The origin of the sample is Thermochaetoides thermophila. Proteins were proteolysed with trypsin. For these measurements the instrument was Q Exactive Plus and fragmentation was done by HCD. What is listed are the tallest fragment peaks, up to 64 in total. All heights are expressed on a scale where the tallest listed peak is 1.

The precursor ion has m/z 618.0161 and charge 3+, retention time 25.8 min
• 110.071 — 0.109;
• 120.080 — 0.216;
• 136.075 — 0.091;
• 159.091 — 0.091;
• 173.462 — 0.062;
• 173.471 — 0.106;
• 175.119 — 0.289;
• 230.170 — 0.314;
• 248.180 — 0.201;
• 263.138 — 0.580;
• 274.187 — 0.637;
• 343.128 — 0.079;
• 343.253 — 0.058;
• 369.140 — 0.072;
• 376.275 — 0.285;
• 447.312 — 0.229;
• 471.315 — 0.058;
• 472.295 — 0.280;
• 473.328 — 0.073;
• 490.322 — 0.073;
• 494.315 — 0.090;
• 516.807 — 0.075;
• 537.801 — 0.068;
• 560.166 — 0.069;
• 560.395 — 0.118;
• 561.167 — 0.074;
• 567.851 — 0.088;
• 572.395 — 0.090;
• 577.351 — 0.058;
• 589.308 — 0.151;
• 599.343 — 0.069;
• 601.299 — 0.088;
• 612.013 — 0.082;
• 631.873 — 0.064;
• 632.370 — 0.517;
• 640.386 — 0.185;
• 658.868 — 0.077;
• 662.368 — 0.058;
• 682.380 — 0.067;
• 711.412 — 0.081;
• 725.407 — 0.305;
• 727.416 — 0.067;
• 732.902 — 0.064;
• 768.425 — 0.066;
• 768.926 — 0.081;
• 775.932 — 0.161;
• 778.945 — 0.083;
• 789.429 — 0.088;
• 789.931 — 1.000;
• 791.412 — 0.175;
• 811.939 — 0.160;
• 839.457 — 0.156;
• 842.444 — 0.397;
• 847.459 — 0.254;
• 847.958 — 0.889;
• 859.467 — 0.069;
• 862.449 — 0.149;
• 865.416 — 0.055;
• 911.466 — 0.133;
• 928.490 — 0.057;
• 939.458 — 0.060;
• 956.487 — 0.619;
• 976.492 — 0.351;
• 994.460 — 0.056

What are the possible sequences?
(+229.16)-SALK(+229.16)EFEWEVR (prob. 0.99)

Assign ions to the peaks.
y1 = 175.119, y2 = 274.187, y4 = 589.308, y6 = 865.416, y7 = 994.460, y9²⁺ = 732.902, y10²⁺ = 768.425, b5²⁺ = 494.315, b6²⁺ = 567.851, b7²⁺ = 632.370, b8²⁺ = 725.407, b9²⁺ = 789.931, b10²⁺ = 839.457, a3 = 473.328, prec-H2O³⁺ = 612.013, imm(F) = 120.080, imm(W) = 159.091, whole tag = 230.170, y10²⁺ iso1 = 768.926

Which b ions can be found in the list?
b5, b6, b7, b8, b9 and b10.

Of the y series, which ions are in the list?
y1, y2, y4, y6, y7, y9 and y10.

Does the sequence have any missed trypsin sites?
1 missed: after K4.